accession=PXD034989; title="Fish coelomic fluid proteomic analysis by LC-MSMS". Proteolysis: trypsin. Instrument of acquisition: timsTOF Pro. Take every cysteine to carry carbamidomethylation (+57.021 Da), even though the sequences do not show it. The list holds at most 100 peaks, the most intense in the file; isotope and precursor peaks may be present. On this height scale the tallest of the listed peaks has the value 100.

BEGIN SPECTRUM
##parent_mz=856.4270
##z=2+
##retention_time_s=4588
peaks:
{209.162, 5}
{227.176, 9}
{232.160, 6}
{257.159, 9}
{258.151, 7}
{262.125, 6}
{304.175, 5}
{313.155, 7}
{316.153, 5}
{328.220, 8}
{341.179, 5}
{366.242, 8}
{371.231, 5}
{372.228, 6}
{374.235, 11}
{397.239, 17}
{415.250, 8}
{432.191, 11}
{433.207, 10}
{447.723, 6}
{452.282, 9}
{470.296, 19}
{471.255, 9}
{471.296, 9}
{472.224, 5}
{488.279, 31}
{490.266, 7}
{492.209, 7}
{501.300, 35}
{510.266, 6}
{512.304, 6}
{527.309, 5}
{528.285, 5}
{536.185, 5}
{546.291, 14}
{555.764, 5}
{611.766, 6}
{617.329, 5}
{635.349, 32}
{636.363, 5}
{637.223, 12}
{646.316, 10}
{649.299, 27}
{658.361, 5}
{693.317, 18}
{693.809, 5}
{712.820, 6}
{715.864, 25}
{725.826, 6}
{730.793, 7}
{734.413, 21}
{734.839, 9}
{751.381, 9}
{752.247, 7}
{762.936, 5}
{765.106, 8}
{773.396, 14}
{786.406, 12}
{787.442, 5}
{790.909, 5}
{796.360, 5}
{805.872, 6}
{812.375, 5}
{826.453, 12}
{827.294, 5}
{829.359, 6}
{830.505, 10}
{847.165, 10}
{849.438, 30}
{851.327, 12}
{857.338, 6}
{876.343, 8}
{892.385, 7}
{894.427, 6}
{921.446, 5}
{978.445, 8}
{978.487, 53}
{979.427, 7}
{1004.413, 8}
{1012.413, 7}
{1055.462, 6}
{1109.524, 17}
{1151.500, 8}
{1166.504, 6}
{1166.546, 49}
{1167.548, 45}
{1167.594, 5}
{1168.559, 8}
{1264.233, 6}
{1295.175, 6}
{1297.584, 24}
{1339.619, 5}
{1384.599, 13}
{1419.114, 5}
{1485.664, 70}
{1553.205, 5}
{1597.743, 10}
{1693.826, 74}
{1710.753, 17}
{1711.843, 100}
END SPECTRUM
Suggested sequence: LLTSMGMEDVFNVQK [99%]
Modifications: none
Chemical formula: C74H122N18O24S2
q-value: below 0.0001
Source protein: Leukocyte elastase inhibitor (LOC113059422, A0A6P6LGF5)
Position in protein: 322-336
Order taken from the database: V13-K15
Annotated peaks:
209.162	b2-H2O
227.176	b2
257.159	y2-H2O
328.220	b3
374.235	y3
397.239	b4-H2O
415.250	b4
433.207	internal LTSM
471.255	y4-NH3
488.279	y4
528.285	b5-H2O
546.291	b5
635.349	y5
649.299	y11++
734.413	y6
734.839	y13-NH3++
849.438	y7
978.445	b9
978.487	y8
1109.524	y9
1166.546	y10
1167.548	y10 isotope
1168.559	y10 2nd isotope
1297.584	y11
1384.599	y12
1485.664	y13